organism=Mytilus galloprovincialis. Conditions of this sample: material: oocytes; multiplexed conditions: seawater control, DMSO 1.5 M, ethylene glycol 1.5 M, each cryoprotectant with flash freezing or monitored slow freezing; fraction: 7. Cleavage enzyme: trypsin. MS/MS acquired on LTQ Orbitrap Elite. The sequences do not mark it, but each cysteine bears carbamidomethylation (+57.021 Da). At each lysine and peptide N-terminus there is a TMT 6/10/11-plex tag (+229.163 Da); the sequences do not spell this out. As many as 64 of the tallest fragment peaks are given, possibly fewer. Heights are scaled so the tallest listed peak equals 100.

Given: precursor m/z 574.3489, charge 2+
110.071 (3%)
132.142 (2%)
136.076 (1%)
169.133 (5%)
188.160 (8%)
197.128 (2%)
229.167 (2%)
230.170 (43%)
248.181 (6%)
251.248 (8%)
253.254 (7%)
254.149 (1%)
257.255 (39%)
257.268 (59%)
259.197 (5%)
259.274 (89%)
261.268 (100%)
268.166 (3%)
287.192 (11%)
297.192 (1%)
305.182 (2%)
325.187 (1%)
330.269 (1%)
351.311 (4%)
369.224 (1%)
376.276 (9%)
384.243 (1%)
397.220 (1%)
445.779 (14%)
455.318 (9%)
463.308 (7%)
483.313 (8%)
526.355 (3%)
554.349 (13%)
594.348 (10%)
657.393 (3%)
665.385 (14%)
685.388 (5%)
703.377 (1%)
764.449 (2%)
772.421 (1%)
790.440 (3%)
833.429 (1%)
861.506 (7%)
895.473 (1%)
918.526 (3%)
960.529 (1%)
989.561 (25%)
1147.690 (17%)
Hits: {"GGPIMSK": "85%", "something unlisted": "15%"}
Modified residues: only the fixed ones
Formula: C45[13C]8H92N10[15N]2O13S
Calculated mass: 1146.6837 Da
Explained intensity: 24%
Order taken from the database: G2-I4
What each peak is:
y1 376.28
y2 463.31
y3 594.35
y6 861.51
b1 287.19
b4 554.35
b5 685.39
b6 772.42
a1 259.20
a4 526.36
a5 657.39
p 1147.69
cleaved tag 230.17